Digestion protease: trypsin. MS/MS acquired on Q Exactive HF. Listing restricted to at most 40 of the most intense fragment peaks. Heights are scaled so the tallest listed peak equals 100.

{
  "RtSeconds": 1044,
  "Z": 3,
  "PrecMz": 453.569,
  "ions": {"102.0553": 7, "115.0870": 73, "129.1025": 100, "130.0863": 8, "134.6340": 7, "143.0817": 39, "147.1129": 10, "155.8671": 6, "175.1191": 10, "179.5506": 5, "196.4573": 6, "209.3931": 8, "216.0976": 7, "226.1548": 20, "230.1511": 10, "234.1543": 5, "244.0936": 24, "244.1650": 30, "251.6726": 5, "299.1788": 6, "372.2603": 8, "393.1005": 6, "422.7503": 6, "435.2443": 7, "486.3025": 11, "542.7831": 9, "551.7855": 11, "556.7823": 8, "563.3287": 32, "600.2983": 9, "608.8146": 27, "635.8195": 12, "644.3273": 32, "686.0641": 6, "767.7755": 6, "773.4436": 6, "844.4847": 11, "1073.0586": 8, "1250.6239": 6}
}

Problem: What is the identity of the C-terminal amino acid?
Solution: It is lysine (K).

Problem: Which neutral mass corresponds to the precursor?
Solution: First m/z − 1.00728, then × 3: 1357.685 Da.

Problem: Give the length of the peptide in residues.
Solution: Peptide length = 12 residues.

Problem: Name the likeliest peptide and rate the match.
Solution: {"AANEEETKNKPK": "confident"}

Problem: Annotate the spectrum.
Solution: 129.10 y1-18 | 115.09 a2 | 143.08 b2 | 644.33 y11^2 | 244.17 y2 | 608.81 y10^2 | 244.09 internal NE | 226.15 y2-18 | 635.82 y11-17^2 | 486.30 y4 | 844.48 y7 | 551.79 y9^2 | 230.15 internal TK | 147.11 y1 | 542.78 y9-18^2 | 600.30 y10-17^2 | 372.26 y3 | 130.09 y1-17 | 216.10 internal NE-28 | 102.06 Imm-E | 422.75 y7^2